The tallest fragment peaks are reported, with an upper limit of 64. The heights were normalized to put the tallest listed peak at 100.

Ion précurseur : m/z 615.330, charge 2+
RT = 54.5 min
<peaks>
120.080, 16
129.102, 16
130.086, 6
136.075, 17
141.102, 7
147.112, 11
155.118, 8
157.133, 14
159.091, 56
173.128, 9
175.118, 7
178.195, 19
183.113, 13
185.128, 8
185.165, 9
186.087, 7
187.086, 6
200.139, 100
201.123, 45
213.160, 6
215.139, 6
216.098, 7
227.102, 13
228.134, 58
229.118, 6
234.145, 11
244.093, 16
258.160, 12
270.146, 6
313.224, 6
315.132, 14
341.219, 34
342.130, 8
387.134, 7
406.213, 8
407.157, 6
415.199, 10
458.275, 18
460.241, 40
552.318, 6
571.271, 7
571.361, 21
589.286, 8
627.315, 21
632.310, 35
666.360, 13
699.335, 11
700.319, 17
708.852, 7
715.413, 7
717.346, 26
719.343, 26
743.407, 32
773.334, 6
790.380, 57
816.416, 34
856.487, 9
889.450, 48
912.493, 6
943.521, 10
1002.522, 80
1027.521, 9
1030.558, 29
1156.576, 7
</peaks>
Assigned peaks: 129.10 = y1-H2O | 130.09 = y1-NH3 | 147.11 = y1 | 200.14 = a2 | 228.13 = b2 | 313.22 = a3 | 341.22 = b3 | 387.13 = internal PEC(cam) | 406.21 = y3 | 632.31 = y5 | 719.34 = y6 | 790.38 = y7 | 889.45 = y8 | 1002.52 = y9
Proposed peptides:
1) NILVASPEC(cam)VK	firm, 99%
Theoretical neutral mass: 1228.6486 Da
Matched intensity: 41%
Backbone bonds with an ion: 7 of 10
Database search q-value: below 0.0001
Neutral mass: 1228.645 Da
Further peaks fit a co-eluting peptide: VTSSLGDIPVSR (2+, m/z 615.84): 175.12 = y1 | 201.12 = b2 | 458.28 = y4 | 571.36 = y5 | 743.41 = y7 | 856.49 = y8 | 943.52 = y9 | 1030.56 = y10

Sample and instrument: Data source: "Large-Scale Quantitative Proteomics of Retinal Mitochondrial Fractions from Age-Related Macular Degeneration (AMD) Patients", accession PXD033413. Sampled organism(s): Homo sapiens. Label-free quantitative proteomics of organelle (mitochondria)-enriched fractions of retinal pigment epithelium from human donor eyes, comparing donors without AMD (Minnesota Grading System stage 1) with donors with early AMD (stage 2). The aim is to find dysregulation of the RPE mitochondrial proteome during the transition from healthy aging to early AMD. Conditions of this sample: material: retinal pigment epithelium, organelle-enriched fraction; clinical group: early AMD (Minnesota Grading System stage 2). enzyme=trypsin. The data come from Orbitrap Fusion Lumos.